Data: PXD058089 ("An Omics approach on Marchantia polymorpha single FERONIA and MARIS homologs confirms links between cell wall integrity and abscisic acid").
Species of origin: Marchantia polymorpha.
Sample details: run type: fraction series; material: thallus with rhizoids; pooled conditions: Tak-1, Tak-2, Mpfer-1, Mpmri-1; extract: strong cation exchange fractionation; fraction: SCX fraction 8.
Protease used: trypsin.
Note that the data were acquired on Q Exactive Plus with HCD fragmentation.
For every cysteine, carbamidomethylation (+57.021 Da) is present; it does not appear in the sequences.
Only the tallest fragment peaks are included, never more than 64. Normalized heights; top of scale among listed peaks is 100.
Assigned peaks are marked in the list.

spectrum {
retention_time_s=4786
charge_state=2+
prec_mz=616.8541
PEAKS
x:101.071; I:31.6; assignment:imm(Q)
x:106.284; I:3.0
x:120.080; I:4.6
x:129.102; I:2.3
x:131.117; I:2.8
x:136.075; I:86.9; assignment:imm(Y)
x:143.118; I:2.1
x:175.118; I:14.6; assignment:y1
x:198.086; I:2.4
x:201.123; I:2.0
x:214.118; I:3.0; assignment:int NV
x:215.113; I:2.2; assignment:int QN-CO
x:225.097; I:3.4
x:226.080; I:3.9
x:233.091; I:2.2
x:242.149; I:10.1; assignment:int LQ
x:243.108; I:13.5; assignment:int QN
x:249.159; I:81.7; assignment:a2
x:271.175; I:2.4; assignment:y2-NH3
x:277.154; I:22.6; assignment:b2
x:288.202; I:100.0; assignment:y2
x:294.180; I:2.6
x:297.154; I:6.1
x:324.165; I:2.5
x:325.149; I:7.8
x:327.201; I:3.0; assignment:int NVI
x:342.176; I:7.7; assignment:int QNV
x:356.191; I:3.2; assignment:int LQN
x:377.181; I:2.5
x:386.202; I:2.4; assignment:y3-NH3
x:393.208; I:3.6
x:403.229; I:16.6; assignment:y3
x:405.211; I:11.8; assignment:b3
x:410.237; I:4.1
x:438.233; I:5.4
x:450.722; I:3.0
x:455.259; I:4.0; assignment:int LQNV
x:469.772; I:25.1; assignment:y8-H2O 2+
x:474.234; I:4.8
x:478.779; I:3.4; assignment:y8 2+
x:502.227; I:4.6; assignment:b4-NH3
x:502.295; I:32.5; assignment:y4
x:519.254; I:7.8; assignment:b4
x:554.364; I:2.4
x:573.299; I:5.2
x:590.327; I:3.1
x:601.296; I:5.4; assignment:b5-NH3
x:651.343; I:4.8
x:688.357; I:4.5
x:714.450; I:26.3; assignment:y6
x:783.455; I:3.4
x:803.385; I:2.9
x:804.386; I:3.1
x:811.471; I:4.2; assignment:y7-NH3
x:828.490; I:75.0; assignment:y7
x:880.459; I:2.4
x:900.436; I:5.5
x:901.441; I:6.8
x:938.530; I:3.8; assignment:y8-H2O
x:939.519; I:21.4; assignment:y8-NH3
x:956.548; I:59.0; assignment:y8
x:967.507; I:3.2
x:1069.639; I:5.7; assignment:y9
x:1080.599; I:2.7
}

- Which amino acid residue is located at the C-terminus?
  Arginine, written R.

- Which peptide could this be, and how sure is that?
  YLQNVIVDLR [99%]
Likely co-fragmented peptide: KALQLPMYPDAEELAR (3+), giving 554.364 is b5; 688.357 is y6; 803.385 is y7; 900.436 is y8